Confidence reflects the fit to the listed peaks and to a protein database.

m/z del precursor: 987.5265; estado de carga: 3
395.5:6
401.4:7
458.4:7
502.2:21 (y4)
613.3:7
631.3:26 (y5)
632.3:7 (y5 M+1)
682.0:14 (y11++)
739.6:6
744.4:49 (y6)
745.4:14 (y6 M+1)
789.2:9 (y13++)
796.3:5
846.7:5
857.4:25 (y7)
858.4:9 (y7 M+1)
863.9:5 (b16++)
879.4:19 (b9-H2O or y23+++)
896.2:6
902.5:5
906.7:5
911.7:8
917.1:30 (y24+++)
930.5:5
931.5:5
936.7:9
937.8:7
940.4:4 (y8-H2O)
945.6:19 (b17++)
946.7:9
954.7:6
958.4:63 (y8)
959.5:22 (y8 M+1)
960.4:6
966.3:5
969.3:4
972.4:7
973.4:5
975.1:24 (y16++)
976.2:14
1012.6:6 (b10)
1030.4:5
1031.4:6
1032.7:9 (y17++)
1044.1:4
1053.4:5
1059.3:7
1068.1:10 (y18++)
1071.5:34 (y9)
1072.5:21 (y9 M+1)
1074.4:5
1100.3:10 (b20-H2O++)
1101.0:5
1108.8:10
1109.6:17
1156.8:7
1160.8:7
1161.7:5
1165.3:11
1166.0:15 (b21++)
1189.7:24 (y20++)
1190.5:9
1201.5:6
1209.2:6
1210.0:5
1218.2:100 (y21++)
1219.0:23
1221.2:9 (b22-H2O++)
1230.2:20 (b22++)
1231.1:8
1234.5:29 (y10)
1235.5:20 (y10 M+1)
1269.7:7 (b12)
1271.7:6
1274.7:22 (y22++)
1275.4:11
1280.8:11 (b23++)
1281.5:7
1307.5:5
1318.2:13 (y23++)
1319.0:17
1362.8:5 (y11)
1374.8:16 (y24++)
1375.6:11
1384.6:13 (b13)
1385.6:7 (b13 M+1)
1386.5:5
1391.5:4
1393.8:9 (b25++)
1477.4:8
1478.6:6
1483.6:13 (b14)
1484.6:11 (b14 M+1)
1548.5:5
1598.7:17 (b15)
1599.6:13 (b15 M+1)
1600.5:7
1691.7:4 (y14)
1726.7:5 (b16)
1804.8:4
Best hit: VLLSIGGWADKEDVDKYLTLLETPER
Reliability: firm, 99%
Modifications: none
Molecular formula: C134H214N32O43
Theoretical neutral mass: 2959.5543 Da
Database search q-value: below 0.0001
Taxon: Bemisia tabaci
Neutral mass: 2959.558 Da
Residues the ladder does not order: V1-L2, G7-W8, K11-E12, P24-E25

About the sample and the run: Origin (species): Bemisia tabaci. Sample details: material: whole adult insects; medium: cotton seedlings. Proteins were subjected to digestion with trypsin. For these measurements the instrument was LTQ Orbitrap Velos. Fragments were measured at unit resolution, so match them within 0.5 m/z.